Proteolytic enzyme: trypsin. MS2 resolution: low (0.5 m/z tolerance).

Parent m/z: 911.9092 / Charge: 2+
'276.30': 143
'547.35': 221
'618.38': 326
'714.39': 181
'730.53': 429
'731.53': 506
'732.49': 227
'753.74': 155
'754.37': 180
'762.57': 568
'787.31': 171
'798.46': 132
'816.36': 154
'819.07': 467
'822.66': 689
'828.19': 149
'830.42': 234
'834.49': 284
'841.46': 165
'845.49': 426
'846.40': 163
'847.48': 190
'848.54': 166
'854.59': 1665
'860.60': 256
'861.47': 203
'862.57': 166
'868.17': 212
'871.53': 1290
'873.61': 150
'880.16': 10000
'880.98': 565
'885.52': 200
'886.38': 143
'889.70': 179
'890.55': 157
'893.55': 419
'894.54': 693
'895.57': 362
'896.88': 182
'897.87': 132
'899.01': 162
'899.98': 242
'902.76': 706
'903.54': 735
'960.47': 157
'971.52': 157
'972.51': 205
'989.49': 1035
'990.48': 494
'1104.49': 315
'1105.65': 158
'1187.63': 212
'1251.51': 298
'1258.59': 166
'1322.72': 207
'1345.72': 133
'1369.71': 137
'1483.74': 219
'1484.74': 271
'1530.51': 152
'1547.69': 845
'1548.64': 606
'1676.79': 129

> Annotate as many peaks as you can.
y15(2+): 854.59
y8: 989.49
b14: 1547.69
b14 isotope: 1548.64
y13(2+): 762.57
y6: 731.53
y8 isotope: 990.48
y14(2+): 819.07
y15-H2O(2+): 845.49
y5: 618.38
y9: 1104.49
y10: 1251.51
b8: 834.49
y7: 860.60
y6 isotope: 732.49
y4: 547.35
b11-H2O: 1187.63
y11: 1322.72
y8-NH3: 972.51
y9 isotope: 1105.65
b15: 1676.79

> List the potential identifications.
DALNSAM[Oxidation]DEELARDEK
Conf.: 99%

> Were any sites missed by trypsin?
n = 1; after R13.